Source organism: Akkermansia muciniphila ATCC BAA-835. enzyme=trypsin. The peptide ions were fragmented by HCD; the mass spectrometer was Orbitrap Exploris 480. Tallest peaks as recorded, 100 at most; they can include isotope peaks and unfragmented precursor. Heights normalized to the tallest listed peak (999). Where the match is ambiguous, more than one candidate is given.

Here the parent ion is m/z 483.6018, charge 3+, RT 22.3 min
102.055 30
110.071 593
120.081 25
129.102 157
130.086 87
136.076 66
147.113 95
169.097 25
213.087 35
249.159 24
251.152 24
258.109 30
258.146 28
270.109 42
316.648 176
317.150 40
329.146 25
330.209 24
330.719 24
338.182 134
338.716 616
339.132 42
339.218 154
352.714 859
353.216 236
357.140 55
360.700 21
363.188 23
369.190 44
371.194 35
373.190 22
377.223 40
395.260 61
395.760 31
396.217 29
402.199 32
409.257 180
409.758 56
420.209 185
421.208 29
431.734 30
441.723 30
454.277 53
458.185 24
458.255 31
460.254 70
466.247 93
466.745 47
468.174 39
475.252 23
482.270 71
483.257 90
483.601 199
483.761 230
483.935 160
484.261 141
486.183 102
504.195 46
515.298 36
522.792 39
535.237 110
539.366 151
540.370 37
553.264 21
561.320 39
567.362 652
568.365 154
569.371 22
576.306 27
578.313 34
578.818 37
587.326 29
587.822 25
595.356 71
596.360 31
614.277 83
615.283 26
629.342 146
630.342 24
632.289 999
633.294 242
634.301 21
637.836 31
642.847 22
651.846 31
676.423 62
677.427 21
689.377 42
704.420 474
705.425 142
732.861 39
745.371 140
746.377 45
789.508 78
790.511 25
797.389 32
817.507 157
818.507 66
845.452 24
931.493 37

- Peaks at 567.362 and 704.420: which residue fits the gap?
  Gap: 137.058 | Match: histidine (H) | Residue mass: 137.059

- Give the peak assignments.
  147.113	y1+
363.188	y3+
420.209	y4+
535.237	y5+
632.289	y6+
316.648	y6++
745.371	y7+
373.190	y7++
441.723	y8++
454.277	b4+
567.362	b5+
704.420	b6+
352.714	b6++
817.507	b7+
409.257	b7++
515.298	b9++
587.326	b11++
651.846	b12++
129.102	y1-H2O+
130.086	y1-NH3+
258.146	y2-H2O+
402.199	y4-H2O+
614.277	y6-H2O+
578.313	b11-H2O++
539.366	a5+
676.423	a6+
789.508	a7+
483.601	precursor+++
213.087	PD internal
251.152	IH internal
270.109	PDG internal
338.182	SIH internal
357.140	PDGS internal
486.183	PDGSE internal
102.055	Imm-E
110.071	Imm-H
317.150	y6++ M+1
353.216	b6++ M+1
409.758	b7++ M+1
421.208	y4+ M+1
483.935	precursor+++ M+1
540.370	a5+ M+1
568.365	b5+ M+1
569.371	b5+ M+2
578.818	b11-H2O++ M+1
587.822	b11++ M+1
615.283	y6-H2O+ M+1
633.294	y6+ M+1
634.301	y6+ M+2
677.427	a6+ M+1
705.425	b6+ M+1
746.377	y7+ M+1
790.511	a7+ M+1
818.507	b7+ M+1

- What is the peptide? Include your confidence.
  PRLSIHLPDGSEK - firm

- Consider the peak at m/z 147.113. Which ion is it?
  m/z 147.113 corresponds to y1+, i.e. the last residue (K), charge 1+.